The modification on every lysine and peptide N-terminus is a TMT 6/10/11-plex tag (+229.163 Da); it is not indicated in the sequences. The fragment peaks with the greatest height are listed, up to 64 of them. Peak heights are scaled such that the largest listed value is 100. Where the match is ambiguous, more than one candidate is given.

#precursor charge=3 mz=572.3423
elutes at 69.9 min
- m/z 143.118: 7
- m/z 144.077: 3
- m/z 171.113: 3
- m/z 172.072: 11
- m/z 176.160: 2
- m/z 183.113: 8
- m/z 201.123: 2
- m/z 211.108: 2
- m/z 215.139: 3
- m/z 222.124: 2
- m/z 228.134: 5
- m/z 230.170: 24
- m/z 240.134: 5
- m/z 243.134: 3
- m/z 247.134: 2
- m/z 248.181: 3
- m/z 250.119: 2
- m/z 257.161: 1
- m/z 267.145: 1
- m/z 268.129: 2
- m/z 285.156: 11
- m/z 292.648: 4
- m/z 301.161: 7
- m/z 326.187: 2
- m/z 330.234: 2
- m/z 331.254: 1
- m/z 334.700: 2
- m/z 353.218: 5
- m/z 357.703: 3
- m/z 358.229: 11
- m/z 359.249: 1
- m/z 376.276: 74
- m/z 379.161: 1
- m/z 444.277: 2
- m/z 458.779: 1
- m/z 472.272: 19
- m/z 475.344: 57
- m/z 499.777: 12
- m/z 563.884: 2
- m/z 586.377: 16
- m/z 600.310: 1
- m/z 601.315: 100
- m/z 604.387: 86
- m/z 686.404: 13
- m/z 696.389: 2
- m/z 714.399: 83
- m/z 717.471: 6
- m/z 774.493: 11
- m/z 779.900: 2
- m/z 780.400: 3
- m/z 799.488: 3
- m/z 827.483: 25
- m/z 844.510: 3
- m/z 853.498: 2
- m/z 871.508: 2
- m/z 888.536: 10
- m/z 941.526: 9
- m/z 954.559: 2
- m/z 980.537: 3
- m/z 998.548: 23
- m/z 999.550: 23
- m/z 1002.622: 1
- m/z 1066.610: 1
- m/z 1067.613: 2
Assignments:
| m/z | ion |
|---|---|
| 376.28 | y1 +K |
| 475.34 | y2 +V |
| 604.39 | y3 +E |
| 717.47 | y4 +I |
| 774.49 | y5 +G |
| 888.54 | y6 +N |
| 358.23 | b1 +Q |
| 472.27 | b2 +N |
| 601.32 | b3 +E |
| 714.40 | b4 +I |
| 827.48 | b5 +I |
| 941.53 | b6 +N |
| 998.55 | b7 +G |
| 359.25 | y1-NH3 |
| 586.38 | y3-H2O |
| 871.51 | y6-NH3 |
| 696.39 | b4-H2O |
| 980.54 | b7-H2O |
| 330.23 | a1 |
| 444.28 | a2 |
| 686.40 | a4 |
| 799.49 | a5 |
| 143.12 | int GI-CO |
| 144.08 | int NG-CO |
| 171.11 | int GI |
| 172.07 | int NG |
| 215.14 | int EI-CO |
| 228.13 | int IN |
| 243.13 | int EI |
| 285.16 | int ING |
| 230.17 | intact tag |
| 999.55 | b7 M+1 |
Proposed peptide: QNEIINGIEVK
Confidence in the match: secure, 99%
Close rivals: none found
PTMs: only the fixed ones
Calculated monoisotopic mass: 1714.0031 Da
Intensity explained: 88%
Backbone bonds with an ion: 10 of 10
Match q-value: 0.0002
Protein's organism: Drosophila melanogaster
Precursor neutral mass: 1714.005 Da
Order not fixed by the main ion series: none

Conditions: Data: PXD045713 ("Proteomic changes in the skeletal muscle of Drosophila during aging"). The sample analysed here came from Drosophila melanogaster. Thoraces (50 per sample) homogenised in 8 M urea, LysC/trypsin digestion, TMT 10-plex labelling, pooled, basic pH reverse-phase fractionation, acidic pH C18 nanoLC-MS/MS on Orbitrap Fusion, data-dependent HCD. Conditions of this sample: run type: fraction series; strain: w1118; material: thorax (skeletal muscle), male; mixed conditions: age 1 week and 8 weeks; fraction: 14. Proteins were proteolysed with trypsin. Instrument used: Orbitrap Fusion. Fragmentation used: HCD.